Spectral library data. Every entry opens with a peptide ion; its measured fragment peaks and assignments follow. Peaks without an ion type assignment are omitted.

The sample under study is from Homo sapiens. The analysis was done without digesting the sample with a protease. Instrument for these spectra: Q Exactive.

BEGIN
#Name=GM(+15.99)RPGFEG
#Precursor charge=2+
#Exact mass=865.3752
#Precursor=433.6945
        m/z  Intensität   Zuordnung
===================================
     70.066         881      imm(P)
     76.040         199          y1
     84.045         510  imm(E-H2O)
    102.055         686      imm(E)
    112.087         115  imm(R-NH3)
    120.081         904      imm(F)
    187.072         559      y2-H2O
    297.168         160    b3-CH4SO
    361.164         170          b3
    451.241         163    b5-CH4SO
    515.238         273          b5
    598.309         541    b6-CH4SO
    634.313         999          a6
    662.310         658          b6
END
Chance of being right: 98%

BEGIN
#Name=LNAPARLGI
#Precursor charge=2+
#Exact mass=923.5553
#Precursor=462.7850
        m/z  Intensität   Zuordnung
===================================
     70.066         160      imm(P)
     86.097         653    imm(L/I)
    132.103          27          y1
    200.140          48          a2
    211.108         112      b2-NH3
    228.135         407          b2
    299.172          47          b3
    325.199          27    int(PAR)
    529.348         168          y5
    626.400         999          y6
    697.437         477          y7
    776.443          26      b8-NH3
    794.454         113      y8-NH3
    811.481         193          y8
END
Chance of being right: 99%

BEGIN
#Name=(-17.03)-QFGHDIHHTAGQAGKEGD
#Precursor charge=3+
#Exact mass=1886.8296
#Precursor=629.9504
        m/z  Intensität   Zuordnung
===================================
    134.045         249          y1
    186.124         222     int(GK)
    191.067         121          y2
    425.193         402          a4
    453.187         286          b4
    568.216         999          b5
    576.260         211          y6
    653.307         292          a6
    681.299         605          b6
    718.330         117     y14(2+)
    761.341         262          y8
    790.367         450          a7
    818.358         856          b7
    832.378         256          y9
    927.425         284          a8
    933.424         270         y10
    955.424         269          b8
   1038.455         284      b9-H2O
   1056.463         233          b9
   1284.590         243         a12
   1294.580         325     b12-H2O
   1312.584         254         b12
END
Chance of being right: 99%